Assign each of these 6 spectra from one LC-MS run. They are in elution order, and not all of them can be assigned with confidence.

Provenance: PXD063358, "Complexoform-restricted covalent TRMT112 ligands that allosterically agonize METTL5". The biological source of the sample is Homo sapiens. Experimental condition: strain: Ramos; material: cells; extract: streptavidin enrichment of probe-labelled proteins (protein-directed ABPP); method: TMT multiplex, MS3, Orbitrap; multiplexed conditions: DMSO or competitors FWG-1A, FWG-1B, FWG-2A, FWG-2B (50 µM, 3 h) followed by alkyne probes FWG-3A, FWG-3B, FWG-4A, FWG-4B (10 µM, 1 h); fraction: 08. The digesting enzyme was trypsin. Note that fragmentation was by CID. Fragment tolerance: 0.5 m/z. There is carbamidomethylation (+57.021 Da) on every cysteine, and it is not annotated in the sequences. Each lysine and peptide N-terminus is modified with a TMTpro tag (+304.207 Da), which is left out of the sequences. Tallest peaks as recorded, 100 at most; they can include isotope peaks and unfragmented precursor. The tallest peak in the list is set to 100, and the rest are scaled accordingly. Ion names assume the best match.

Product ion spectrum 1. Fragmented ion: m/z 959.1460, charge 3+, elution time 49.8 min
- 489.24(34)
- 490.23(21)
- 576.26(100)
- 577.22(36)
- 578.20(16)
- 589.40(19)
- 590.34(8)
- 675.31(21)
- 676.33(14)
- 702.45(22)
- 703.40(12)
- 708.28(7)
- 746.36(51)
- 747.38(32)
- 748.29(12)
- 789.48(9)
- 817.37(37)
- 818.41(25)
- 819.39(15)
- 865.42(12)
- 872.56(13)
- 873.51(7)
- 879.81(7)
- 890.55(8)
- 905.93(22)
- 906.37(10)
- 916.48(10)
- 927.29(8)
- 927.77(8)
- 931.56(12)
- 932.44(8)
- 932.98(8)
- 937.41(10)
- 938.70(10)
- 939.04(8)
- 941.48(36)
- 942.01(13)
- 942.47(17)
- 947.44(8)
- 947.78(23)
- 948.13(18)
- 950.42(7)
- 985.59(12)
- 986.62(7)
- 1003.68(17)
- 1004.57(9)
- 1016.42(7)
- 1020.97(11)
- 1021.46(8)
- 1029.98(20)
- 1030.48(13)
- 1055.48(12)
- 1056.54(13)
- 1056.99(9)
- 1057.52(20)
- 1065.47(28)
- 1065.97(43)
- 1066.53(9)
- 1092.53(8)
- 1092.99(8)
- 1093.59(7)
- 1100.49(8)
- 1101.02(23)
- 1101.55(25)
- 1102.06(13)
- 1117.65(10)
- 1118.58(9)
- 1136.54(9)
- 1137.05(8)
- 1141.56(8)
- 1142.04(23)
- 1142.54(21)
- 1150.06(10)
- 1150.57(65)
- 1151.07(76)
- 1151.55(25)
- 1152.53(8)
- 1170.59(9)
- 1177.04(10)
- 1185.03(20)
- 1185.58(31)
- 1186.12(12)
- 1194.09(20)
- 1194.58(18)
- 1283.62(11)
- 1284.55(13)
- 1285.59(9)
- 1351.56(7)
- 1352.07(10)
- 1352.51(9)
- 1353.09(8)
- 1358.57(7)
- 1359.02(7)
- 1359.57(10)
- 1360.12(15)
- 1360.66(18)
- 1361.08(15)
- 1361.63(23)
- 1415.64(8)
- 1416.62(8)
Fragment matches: 576.26 [y5], 1151.07 [b19++], 746.36 [y7], 1065.97 [b17++], 817.37 [y8], 577.22 [y5 isotope], 489.24 [y4], 747.38 [y7 isotope], 1101.02 [b18++], 702.45 [b4], 675.31 [y6], 1029.98 [b16++], 589.40 [b3], 1194.58 [b20++], 1003.68 [b7], 1284.55 [y12], 1055.48 [y10], 985.59 [b7-H2O], 703.40 [b4 isotope], 1117.65 [b8], 1170.59 [y11], 789.48 [b5], 1004.57 [b7 isotope], 1285.59 [y12 isotope], 890.55 [b6], 590.34 [b3 isotope], 1416.62 [y13 isotope], 1415.64 [y13], 1141.56 [b19-H2O++], 708.28 [y13++], 879.81 [y16++]
Proposed peptide: GQVLSTINTNQMNN(+0.98)THAAVSPCGR - about even / GQVLSTINTNQMN(+0.98)NTHAAVSPCGR - less likely
Protein: Transducin beta-like protein 2 (TBL2, Q9Y4P3)
Organism: Homo sapiens
Measured neutral mass: 2874.416 Da

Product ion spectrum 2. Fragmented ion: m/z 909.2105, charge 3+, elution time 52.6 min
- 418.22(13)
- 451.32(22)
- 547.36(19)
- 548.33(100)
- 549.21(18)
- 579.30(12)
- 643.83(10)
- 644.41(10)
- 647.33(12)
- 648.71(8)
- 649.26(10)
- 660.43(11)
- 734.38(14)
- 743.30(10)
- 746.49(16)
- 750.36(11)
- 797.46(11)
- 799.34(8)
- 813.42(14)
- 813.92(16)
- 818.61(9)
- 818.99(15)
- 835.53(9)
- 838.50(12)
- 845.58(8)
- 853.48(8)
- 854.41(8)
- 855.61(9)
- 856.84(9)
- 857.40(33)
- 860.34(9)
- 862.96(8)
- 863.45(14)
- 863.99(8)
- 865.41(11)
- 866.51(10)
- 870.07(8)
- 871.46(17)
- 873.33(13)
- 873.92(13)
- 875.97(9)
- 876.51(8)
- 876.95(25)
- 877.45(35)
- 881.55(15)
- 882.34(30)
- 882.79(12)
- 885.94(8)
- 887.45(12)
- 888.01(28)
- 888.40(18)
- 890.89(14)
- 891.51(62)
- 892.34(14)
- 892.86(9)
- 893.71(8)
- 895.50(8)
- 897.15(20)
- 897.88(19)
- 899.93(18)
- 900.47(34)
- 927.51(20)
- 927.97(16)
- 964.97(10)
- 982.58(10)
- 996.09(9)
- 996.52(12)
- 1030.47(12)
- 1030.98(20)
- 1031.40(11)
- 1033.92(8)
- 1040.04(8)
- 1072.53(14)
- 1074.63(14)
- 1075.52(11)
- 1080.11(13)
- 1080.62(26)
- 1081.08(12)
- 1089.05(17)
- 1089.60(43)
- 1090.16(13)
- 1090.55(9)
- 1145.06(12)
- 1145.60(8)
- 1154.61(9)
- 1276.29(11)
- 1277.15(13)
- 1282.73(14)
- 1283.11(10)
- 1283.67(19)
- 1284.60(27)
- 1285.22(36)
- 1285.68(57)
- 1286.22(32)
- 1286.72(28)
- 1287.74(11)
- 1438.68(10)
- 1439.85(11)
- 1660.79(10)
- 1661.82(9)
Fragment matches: 548.33 [y2], 451.32 [y1], 547.36 [b2], 549.21 [y2 isotope], 1089.05 [b14++], 871.46 [y5], 813.42 [b9++], 734.38 [y4], 418.22 [b1], 647.33 [y3], 797.46 [b4], 1439.85 [y10 isotope], 660.43 [b3], 1438.68 [y10], 982.58 [y6-H2O], 996.09 [b12++], 853.48 [y5-H2O], 862.96 [b10++]
Proposed peptide: IELHGKPIEVEHSVPK as its M+1 isotope - almost certain
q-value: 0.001
Protein: Insulin-like growth factor 2 mRNA-binding protein 3 (IGF2BP3, O00425)
Organism: Homo sapiens
Measured neutral mass: 2724.610 Da (M+1 peak)

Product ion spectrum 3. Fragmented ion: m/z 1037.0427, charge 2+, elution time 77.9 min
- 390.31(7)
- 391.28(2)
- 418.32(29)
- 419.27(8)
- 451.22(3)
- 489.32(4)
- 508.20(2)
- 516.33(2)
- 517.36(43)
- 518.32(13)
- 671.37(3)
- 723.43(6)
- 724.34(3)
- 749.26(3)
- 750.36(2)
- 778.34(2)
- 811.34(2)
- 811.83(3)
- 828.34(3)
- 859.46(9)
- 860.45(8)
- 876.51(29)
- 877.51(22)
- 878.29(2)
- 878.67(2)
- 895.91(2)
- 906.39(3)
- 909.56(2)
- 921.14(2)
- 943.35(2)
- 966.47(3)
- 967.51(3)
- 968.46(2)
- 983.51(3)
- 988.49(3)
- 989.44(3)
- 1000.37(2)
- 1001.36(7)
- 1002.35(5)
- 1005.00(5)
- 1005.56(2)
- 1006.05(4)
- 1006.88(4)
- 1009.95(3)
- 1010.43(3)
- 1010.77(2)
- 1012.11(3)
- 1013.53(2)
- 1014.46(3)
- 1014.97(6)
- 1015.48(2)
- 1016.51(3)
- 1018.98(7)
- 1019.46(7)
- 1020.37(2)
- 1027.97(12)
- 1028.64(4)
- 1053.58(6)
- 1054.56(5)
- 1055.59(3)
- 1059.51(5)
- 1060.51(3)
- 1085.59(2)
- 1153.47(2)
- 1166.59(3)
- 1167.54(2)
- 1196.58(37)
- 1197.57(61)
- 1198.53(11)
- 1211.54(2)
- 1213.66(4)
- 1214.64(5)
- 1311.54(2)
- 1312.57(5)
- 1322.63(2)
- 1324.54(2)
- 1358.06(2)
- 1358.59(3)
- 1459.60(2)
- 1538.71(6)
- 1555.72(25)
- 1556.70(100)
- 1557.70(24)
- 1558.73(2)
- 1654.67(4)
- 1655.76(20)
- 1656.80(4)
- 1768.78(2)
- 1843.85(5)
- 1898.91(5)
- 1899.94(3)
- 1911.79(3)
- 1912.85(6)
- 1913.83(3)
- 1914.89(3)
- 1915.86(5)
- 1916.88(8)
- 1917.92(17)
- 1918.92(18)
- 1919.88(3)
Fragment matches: 517.36 [b2], 1196.58 [y10], 418.32 [b1], 876.51 [b5], 1555.72 [y13], 518.32 [b2 isotope], 859.46 [y7], 419.27 [b1 isotope], 390.31 [a1], 1538.71 [y13-NH3], 1059.51 [y9], 1213.66 [b8], 489.32 [a2], 988.49 [y8], 1060.51 [y9 isotope], 451.22 [y3], 671.37 [y5], 508.20 [y4], 1311.54 [y11], 1013.53 [b6], 778.34 [y13++]
Proposed peptide: LVPFDHAESTYGLYR as its M+1 isotope - almost certain
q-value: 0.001
Protein: 6-phosphogluconolactonase (PGLS, O95336)
Organism: Homo sapiens
Measured neutral mass: 2072.071 Da (M+1 peak)

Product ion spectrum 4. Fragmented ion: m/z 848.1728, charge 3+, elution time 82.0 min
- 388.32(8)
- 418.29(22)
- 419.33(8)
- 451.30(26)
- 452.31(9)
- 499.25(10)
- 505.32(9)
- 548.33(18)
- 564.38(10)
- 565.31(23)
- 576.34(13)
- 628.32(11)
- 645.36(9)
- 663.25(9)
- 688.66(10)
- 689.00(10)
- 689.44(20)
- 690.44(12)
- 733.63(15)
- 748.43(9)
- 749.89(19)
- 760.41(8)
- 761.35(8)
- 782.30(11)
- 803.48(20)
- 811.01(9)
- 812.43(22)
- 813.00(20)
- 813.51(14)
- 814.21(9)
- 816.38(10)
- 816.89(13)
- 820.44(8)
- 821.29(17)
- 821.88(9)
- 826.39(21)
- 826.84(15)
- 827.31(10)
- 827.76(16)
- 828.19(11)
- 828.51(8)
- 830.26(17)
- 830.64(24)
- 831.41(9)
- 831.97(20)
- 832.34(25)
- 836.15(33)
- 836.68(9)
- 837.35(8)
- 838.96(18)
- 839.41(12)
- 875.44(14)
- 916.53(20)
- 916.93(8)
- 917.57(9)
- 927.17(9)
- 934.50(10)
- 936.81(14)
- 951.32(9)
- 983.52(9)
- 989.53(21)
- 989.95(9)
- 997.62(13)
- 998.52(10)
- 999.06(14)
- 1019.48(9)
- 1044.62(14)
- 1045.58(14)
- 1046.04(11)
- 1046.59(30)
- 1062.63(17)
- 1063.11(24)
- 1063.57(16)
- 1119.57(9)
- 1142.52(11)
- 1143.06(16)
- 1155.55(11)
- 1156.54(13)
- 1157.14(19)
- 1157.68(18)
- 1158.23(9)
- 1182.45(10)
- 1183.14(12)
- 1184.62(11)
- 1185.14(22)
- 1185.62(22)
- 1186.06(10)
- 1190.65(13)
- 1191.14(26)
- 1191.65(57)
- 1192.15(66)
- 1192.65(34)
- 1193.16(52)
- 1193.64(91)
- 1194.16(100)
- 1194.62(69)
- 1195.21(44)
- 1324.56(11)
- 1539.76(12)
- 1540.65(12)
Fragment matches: 1046.59 [b13++], 451.30 [y1], 1063.11 [y13++], 565.31 [y2], 418.29 [b1], 989.53 [b12++], 916.53 [b6], 803.48 [b5], 689.44 [b4], 749.89 [y7++], 548.33 [a3 or y2-NH3], 1157.68 [b8], 1044.62 [b7], 997.62 [y3], 576.34 [b3], 690.44 [b4 isotope], 998.52 [y3 isotope], 505.32 [b2], 927.17 [y10++], 452.31 [y1 isotope], 983.52 [y11++], 419.33 [b1 isotope]
Proposed peptide: ISALNLQIEEEKNK as its M+1 isotope - highly likely
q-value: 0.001
Protein: Synaptonemal complex central element protein 1 (SYCE1, Q8N0S2)
Organism: Homo sapiens
Measured neutral mass: 2541.497 Da (M+1 peak)

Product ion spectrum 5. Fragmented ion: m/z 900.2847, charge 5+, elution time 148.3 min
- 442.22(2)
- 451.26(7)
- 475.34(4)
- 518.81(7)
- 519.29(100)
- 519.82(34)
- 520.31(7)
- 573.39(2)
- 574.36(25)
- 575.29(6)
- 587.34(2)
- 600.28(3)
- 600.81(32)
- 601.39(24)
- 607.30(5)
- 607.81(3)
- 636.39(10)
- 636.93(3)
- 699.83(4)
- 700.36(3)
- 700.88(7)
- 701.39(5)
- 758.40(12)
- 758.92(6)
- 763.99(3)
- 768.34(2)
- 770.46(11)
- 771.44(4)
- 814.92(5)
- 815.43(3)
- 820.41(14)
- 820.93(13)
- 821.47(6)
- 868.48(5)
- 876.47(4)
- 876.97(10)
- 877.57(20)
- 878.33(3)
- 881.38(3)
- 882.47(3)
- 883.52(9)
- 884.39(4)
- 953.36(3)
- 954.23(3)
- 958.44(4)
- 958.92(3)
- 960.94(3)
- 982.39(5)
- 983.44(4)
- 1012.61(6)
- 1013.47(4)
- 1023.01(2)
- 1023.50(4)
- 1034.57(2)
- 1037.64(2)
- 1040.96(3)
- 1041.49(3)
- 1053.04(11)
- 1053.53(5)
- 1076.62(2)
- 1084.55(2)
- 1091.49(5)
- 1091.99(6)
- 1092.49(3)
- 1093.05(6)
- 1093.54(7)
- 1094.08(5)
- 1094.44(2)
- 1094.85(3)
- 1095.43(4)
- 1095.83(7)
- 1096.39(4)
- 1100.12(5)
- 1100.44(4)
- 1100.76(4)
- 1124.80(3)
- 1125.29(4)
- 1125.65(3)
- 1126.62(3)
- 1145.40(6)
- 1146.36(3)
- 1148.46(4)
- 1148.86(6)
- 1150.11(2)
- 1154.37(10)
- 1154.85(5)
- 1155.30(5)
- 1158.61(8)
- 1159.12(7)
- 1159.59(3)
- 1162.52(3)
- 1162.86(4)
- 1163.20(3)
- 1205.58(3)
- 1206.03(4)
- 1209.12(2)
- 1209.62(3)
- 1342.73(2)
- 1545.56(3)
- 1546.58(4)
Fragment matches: 519.29 [y4++], 600.81 [y5++], 574.36 [b3], 820.41 [b13++], 758.40 [y8++], 1053.04 [y22+++], 770.46 [b5], 876.97 [b14++], 636.39 [y6++], 883.52 [b6 or y2], 1158.61 [b19++], 451.26 [y1], 1012.61 [b7], 575.29 [b3 isotope], 771.44 [b5 isotope], 1013.47 [b7 isotope], 475.34 [b2], 1126.62 [b8], 1037.64 [y4]
Proposed peptide: GLVPVLENSQGQLIYESAITCEYLDEAYPGKK - almost certain
Precursor mass error: -2.2 ppm
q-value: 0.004
Protein: Glutathione S-transferase omega-1 (GSTO1, P78417)
Organism: Homo sapiens
Measured neutral mass: 4496.387 Da

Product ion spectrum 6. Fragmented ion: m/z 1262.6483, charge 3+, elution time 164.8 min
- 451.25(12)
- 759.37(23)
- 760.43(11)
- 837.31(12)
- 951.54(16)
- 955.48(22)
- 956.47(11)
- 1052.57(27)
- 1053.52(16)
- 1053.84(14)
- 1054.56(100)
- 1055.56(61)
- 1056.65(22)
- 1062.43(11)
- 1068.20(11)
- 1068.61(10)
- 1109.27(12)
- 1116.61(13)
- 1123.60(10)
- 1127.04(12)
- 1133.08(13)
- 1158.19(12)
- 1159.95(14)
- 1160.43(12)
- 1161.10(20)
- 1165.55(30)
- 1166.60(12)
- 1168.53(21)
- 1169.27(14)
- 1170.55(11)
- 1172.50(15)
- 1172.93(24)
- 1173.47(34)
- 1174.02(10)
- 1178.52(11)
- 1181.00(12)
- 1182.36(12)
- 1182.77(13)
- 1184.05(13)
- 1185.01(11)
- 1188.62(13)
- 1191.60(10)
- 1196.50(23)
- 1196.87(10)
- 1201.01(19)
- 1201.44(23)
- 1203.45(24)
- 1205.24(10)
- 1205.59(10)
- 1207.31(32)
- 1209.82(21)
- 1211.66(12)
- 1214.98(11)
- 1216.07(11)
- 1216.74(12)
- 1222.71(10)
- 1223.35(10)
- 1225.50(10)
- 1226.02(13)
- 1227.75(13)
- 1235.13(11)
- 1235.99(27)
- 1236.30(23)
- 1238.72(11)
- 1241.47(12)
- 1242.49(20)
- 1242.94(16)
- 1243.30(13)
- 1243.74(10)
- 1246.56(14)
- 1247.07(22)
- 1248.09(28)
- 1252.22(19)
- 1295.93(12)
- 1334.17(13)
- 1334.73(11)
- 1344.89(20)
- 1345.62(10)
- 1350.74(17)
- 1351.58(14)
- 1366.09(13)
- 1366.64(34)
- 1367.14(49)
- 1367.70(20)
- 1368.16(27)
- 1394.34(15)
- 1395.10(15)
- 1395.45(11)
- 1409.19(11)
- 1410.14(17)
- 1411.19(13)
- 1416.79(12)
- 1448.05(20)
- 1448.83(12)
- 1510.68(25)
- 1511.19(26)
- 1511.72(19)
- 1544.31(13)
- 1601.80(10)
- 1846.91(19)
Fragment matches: 1054.56 [b7], 1055.56 [b7 isotope], 1367.14 [b21++], 1366.64 [y21++], 1165.55 [y8], 1052.57 [y7], 1510.68 [y11], 759.37 [b4], 1247.07 [b19++], 955.48 [b6], 1350.74 [y10], 1053.52 [y7 isotope], 951.54 [y6 or b14++], 1351.58 [y10 isotope], 837.31 [y5], 1181.00 [y18++], 451.25 [y1], 1166.60 [y8 isotope], 760.43 [b4 isotope], 956.47 [b6 isotope], 1123.60 [a8]
Proposed peptide: DLPEPVVPWSQYEGFLLCGQLTNADEAK as its M+1 isotope - highly likely
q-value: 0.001
Protein: Rho GTPase-activating protein 25 (ARHGAP25, P42331)
Organism: Homo sapiens
Measured neutral mass: 3784.923 Da (M+1 peak)